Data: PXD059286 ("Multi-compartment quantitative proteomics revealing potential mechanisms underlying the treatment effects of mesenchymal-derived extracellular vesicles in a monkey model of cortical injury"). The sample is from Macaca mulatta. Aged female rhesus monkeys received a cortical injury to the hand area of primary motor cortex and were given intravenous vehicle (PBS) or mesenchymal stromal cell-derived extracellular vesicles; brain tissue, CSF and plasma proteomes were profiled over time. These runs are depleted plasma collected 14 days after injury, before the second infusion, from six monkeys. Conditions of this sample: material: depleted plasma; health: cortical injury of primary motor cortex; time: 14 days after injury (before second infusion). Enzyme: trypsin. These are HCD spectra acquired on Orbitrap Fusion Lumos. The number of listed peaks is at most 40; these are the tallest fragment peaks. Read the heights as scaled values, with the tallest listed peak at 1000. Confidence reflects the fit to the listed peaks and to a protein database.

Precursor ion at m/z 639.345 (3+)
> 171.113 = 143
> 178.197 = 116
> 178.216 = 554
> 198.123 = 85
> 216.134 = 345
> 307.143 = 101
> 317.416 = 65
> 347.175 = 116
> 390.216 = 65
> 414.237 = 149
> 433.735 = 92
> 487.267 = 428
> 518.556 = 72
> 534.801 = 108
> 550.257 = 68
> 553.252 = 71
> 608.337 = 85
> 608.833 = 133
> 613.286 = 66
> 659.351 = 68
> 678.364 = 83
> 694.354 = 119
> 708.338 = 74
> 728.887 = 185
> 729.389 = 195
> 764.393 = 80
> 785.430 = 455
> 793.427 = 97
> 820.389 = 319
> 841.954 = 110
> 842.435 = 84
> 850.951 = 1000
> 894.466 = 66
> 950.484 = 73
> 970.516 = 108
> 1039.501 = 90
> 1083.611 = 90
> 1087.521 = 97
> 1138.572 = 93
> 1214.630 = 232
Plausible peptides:
  SKMLTSERVFIHPGWK (confidence 0.90)
PTMs: none | Molecular formula: C88H138N24O22S | Calculated mass: 1915.0138 Da | Intensity explained: 46% | Backbone bonds with an ion: 6 of 15 | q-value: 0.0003 | Precursor neutral mass: 1915.013 Da
Assigned peaks:
> 171.113 = 143 [unknown]
> 178.197 = 116 [unknown]
> 178.216 = 554 [unknown]
> 198.123 = 85 [b2-H2O]
> 216.134 = 345 [b2]
> 307.143 = 101 [unknown]
> 317.416 = 65 [unknown]
> 347.175 = 116 [b3]
> 390.216 = 65 [y3]
> 414.237 = 149 [unknown]
> 433.735 = 92 [unknown]
> 487.267 = 428 [y4]
> 518.556 = 72 [unknown]
> 534.801 = 108 [unknown]
> 550.257 = 68 [unknown]
> 553.252 = 71 [unknown]
> 608.337 = 85 [unknown]
> 608.833 = 133 [unknown]
> 613.286 = 66 [unknown]
> 659.351 = 68 [unknown]
> 678.364 = 83 [y11(2+)]
> 694.354 = 119 [unknown]
> 708.338 = 74 [unknown]
> 728.887 = 185 [y12(2+)]
> 729.389 = 195 [y12(2+) isotope]
> 764.393 = 80 [unknown]
> 785.430 = 455 [y13(2+)]
> 793.427 = 97 [unknown]
> 820.389 = 319 [unknown]
> 841.954 = 110 [unknown]
> 842.435 = 84 [y14-NH3(2+)]
> 850.951 = 1000 [y14(2+)]
> 894.466 = 66 [unknown]
> 950.484 = 73 [unknown]
> 970.516 = 108 [unknown]
> 1039.501 = 90 [unknown]
> 1083.611 = 90 [unknown]
> 1087.521 = 97 [unknown]
> 1138.572 = 93 [unknown]
> 1214.630 = 232 [unknown]